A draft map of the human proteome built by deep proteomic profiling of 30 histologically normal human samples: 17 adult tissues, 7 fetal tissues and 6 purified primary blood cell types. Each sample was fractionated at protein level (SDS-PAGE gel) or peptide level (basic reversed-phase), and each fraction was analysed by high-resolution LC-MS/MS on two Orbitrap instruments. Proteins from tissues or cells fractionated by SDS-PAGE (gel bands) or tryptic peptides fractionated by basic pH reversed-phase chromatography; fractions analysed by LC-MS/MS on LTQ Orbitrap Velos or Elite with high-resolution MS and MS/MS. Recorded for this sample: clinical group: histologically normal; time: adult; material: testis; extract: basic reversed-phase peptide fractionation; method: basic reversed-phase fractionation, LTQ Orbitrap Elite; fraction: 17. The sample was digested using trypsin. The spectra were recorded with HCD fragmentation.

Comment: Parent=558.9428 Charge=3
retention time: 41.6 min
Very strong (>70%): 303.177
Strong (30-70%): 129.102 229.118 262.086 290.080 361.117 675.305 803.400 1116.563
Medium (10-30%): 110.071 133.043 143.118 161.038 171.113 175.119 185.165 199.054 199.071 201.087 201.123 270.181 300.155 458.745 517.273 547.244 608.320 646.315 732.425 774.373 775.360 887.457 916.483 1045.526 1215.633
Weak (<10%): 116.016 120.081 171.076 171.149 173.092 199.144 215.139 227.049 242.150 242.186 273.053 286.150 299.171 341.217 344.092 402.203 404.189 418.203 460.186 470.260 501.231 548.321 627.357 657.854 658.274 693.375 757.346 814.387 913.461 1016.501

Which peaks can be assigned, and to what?
303.18: y2, 262.09: a2, 675.31: y5, 361.12: b3, 290.08: b2, 803.40: y6, 1116.56: y9, 133.04: a1, 175.12: y1, 143.12: int. AV-28, 171.11: int. AV, 300.16: int. EAV, 916.48: y7, 1045.53: y8, 270.18: int. AVV, 608.32: y10^2+, 547.24: y4, 201.09: int. EA, 1215.63: y10, 458.75: y7^2+, 171.15: int. VV-28, 693.38: y12^2+, 460.19: b4, 418.20: y3, 341.22: int. AVVA, 173.09: int. EA-28, 501.23: int. KQED, 242.19: int. LK, 658.27: y5-17, 199.14: int. VV, 402.20: y6^2+, 657.85: y11^2+, 286.15: y2-17

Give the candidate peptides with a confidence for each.
C(+57.02)EAVVAELKQEDQR
ID confidence: secure, 99%
Runners-up: n/a

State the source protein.
Centrosomal protein of 131 kDa (CEP131, Q9UPN4), residues 648 to 661.